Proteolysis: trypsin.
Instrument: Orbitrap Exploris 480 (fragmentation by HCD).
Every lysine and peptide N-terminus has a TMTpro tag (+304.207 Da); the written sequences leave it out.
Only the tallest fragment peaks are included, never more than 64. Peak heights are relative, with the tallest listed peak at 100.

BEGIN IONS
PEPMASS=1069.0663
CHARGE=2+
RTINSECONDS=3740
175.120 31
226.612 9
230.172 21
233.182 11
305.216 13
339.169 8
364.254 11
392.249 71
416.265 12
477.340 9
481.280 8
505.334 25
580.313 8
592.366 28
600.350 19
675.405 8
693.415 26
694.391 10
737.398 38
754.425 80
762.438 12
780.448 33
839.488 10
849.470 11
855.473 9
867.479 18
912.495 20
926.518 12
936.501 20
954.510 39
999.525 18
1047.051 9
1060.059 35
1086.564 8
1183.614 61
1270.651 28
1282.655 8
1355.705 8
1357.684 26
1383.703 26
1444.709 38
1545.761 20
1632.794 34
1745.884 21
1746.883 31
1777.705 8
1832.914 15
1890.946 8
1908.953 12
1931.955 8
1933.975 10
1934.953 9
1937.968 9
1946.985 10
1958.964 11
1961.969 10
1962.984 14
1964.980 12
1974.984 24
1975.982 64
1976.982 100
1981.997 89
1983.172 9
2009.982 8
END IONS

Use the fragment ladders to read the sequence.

Precursor record: m/z 1069.0663 | charge 2+ | neutral mass 2136.118 Da.

The y ladder begins at 19.018 (water plus a proton) and is read from the C-terminus:
y1 175.120: +156.102 = R
y 416.265: +241.145 = a gap, perhaps L/I + Q
y 600.350: +184.085 = a gap, perhaps P + S
y 754.425: +154.075 = a gap, perhaps G + P
y 855.473: +101.048 = T
y 912.495: +57.022 = G
y 999.525: +87.030 = S
y 1086.564: +87.039 = S
y 1183.614: +97.050 = P
y 1270.651: +87.037 = S
y 1357.684: +87.033 = S
y 1444.709: +87.025 = S
y 1545.761: +101.052 = T
y 1632.794: +87.033 = S
y 1745.884: +113.090 = L/I
Between the last y ion and the whole peptide (MH+): 391.24 = S with the terminal +304.21

Take a proton (1.007) as the start and read the b series from the N-terminus:
b1 392.249: +391.242 = S with the terminal +304.21
b2 505.334: +113.085 = L/I
b3 592.366: +87.032 = S
b4 693.415: +101.049 = T
b5 780.448: +87.033 = S
b6 867.479: +87.031 = S
b7 954.510: +87.031 = S
b 1282.655: +328.145 = a gap, not read here
b 1383.703: +101.048 = T

Putting the steps together: SLSTSSSPSSGT[gap 154.075][gap 184.085][gap 241.145]R. This is not a full sequence. I and L are not distinguished.

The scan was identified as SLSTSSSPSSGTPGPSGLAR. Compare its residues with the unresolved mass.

154.075: PG, 154.074 by calculation
184.085: PS, 184.085 by calculation
241.145: GLA, 241.143 by calculation
Its calculated mass is 2136.098 Da, and the precursor gives 2136.118.

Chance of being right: 99%
Interpreted peaks:
- 175.120: y1
- 305.216: whole tag
- 339.169: int(PGPS)
- 364.254: a1
- 392.249: b1
- 416.265: y4
- 477.340: a2
- 505.334: b2
- 592.366: b3
- 600.350: y6
- 675.405: b4-H2O
- 693.415: b4
- 737.398: y8-NH3
- 754.425: y8
- 762.438: b5-H2O
- 780.448: b5
- 839.488: a6
- 849.470: b6-H2O
- 855.473: y9
- 867.479: b6
- 912.495: y10
- 926.518: a7
- 936.501: b7-H2O
- 954.510: b7
- 999.525: y11
- 1060.059: parent-H2O(2+)
- 1086.564: y12
- 1183.614: y13
- 1270.651: y14
- 1282.655: b11
- 1355.705: a12
- 1357.684: y15
- 1383.703: b12
- 1444.709: y16
- 1545.761: y17
- 1632.794: y18
- 1745.884: y19
- 1746.883: y19 M+1